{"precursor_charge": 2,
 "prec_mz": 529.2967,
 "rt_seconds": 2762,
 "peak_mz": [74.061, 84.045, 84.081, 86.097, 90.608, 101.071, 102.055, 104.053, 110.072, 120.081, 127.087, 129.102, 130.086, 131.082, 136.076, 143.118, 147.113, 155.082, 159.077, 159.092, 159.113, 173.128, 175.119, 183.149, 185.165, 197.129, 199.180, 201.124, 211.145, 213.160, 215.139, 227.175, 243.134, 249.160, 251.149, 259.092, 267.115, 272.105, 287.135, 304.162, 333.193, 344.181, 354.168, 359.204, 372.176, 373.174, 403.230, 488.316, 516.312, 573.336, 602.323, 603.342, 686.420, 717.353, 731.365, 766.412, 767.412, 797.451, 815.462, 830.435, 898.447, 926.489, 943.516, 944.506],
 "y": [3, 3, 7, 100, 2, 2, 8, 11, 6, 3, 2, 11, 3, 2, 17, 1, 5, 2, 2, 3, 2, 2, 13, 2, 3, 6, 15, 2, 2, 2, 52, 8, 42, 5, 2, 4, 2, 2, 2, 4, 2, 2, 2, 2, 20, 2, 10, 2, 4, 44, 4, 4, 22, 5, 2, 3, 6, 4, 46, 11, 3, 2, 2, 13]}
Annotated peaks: 175.119 = y1 +R, 304.162 = y2 +E, 403.230 = y3 +V, 516.312 = y4 +L, 573.336 = y5 +G, 686.420 = y6 +I, 815.462 = y7 +E, 944.506 = y8 +E, 243.134 = b2 +LE, 372.176 = b3 +E, 287.135 = y2-17, 797.451 = y7-18, 926.489 = y8-18, 354.168 = b3-18, 215.139 = a2, 344.181 = a3, 185.165 = internal LV-28, 213.160 = internal LV, 259.092 = internal EE, 84.045 = Imm-E-18, 86.097 = Imm-L/I, 102.055 = Imm-E
Likeliest peptide: LEEIGLVER
Confidence in the match: confident
PTMs: none
Molecular formula: C46H80N12O16
Calculated monoisotopic mass: 1056.5815 Da
Precursor error: -2.5 ppm
Share of listed intensity explained: 69%
Bonds covered: 8 of 8
Organism: Paracoccus denitrificans
Measured neutral mass: 1056.579 Da
Order not shown by the fragments: none

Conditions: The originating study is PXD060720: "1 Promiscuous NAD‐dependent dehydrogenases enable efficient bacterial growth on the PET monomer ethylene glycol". The sample is from Paracoccus denitrificans SD1. Experimental condition: material: cells. The digest was prepared with trypsin. Tandem mass spectra were obtained on Orbitrap Exploris 480 by means of HCD fragmentation.